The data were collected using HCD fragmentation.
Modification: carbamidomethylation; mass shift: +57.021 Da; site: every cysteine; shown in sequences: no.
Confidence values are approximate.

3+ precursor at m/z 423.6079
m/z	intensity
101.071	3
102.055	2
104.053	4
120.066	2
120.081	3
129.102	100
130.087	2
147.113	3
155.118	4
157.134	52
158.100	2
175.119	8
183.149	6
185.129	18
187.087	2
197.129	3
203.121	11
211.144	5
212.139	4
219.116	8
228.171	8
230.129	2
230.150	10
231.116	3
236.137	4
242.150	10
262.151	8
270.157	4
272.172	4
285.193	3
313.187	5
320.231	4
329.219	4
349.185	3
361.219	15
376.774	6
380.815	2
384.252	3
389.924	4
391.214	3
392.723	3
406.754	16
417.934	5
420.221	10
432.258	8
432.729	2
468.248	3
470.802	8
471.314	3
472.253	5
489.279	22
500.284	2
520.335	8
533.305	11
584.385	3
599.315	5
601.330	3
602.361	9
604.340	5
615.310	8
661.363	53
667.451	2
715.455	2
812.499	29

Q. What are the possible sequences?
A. TKVKPLLQVSR
Certainty: 99%

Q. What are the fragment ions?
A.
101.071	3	immonium Q
102.055	2	unassigned
104.053	4	unassigned
120.066	2	unassigned
120.081	3	unassigned
129.102	100	unassigned
130.087	2	unassigned
147.113	3	unassigned
155.118	4	unassigned
157.134	52	unassigned
158.100	2	unassigned
175.119	8	y1
183.149	6	unassigned
185.129	18	unassigned
187.087	2	unassigned
197.129	3	unassigned
203.121	11	unassigned
211.144	5	unassigned
212.139	4	b2-H2O
219.116	8	unassigned
228.171	8	unassigned
230.129	2	unassigned
230.150	10	b2
231.116	3	unassigned
236.137	4	y4-H2O^2
242.150	10	unassigned
262.151	8	y2
270.157	4	unassigned
272.172	4	unassigned
285.193	3	unassigned
313.187	5	unassigned
320.231	4	unassigned
329.219	4	b3
349.185	3	unassigned
361.219	15	y3
376.774	6	unassigned
380.815	2	unassigned
384.252	3	unassigned
389.924	4	y10^3
391.214	3	unassigned
392.723	3	unassigned
406.754	16	y7^2
417.934	5	p-NH3^3
420.221	10	unassigned
432.258	8	unassigned
432.729	2	unassigned
468.248	3	unassigned
470.802	8	y8^2
471.314	3	unassigned
472.253	5	y4-NH3
489.279	22	y4
500.284	2	unassigned
520.335	8	y9^2
533.305	11	unassigned
584.385	3	y10^2
599.315	5	unassigned
601.330	3	unassigned
602.361	9	y5
604.340	5	unassigned
615.310	8	unassigned
661.363	53	unassigned
667.451	2	b6
715.455	2	unassigned
812.499	29	y7